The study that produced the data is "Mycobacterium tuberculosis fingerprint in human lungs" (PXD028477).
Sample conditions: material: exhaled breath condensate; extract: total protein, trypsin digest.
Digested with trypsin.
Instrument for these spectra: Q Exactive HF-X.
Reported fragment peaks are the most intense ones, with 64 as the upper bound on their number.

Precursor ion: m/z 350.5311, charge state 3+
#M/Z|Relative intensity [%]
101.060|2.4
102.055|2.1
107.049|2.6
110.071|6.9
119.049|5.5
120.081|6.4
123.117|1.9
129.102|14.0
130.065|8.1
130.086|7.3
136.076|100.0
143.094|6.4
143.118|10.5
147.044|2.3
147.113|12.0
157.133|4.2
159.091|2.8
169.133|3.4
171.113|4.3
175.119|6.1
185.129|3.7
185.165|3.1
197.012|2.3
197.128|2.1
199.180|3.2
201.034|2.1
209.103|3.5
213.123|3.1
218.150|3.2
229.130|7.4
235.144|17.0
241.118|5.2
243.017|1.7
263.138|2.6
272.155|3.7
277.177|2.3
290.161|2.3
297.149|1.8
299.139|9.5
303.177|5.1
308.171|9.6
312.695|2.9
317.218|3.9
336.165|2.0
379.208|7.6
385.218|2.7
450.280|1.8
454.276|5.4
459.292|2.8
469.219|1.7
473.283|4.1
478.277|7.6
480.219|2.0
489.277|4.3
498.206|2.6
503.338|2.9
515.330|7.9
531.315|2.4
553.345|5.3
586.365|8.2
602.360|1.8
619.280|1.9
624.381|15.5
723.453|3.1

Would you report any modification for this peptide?
No, there is none to report.

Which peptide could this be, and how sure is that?
YYVAVHAVK (very high)

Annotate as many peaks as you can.
ion	m/z
H immonium	110.071
y1-H2O	129.102
y1-NH3	130.086
Y immonium	136.076
int VA-CO	143.118
y1	147.113
int VA	171.113
int HA	209.103
int YV-CO	235.144
int YV	263.138
y5 2+	277.177
a2	299.139
int AVH	308.171
y6 2+	312.695
y3	317.218
int AVHA	379.208
y4	454.276
y5	553.345
y6	624.381
y7	723.453

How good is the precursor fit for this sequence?
Theory gives m/z 350.5308; the error is then +0.9 ppm.

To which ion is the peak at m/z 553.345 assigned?
m/z 553.345 is assigned as y5, that is, the last 5 residues (VHAVK), charge 1+.

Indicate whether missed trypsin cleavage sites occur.
No.